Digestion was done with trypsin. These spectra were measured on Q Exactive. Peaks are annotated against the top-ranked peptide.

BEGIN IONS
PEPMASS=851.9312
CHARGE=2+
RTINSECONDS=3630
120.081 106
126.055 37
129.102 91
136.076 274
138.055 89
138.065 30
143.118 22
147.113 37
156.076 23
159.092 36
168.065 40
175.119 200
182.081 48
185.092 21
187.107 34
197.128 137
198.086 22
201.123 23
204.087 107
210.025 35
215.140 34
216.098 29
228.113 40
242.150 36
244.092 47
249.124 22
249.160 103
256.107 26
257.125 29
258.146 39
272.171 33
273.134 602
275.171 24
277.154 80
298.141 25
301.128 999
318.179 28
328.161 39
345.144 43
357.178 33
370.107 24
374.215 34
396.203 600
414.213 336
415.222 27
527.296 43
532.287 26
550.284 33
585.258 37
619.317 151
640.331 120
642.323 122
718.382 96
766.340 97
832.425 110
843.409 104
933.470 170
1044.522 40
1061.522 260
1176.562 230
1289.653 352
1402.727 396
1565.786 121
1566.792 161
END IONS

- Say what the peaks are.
  y1 = 175.119, y3 = 374.215, y5 = 532.287, y6 = 619.317, y7 = 718.382, y8 = 832.425, y9 = 933.470, y10 = 1061.522, y11 = 1176.562, y12 = 1289.653, y13 = 1402.727, y14 = 1565.786, b2 = 301.128, b3 = 414.213, b4 = 527.296, b5 = 642.323, b3-H2O = 396.203, a2 = 273.134, p-NH3²⁺ = 843.409, int(VS) = 187.107, int(TN-H2O) = 198.086, int(TN) = 216.098, int(DQ) = 244.092, int(YI-CO) = 249.160, int(YI) = 277.154, int(LDQ) = 357.178, imm Y = 136.076, y14 13C = 1566.792

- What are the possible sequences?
  - HYILDQTNVSSAAQR [99%]

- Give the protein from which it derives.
  Heterogeneous nuclear ribonucleoprotein U (hnrnpub, Q5RHQ7), residues 493 to 507.

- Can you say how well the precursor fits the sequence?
  The calculated m/z comes out at 851.9290, for an error of +2.6 ppm.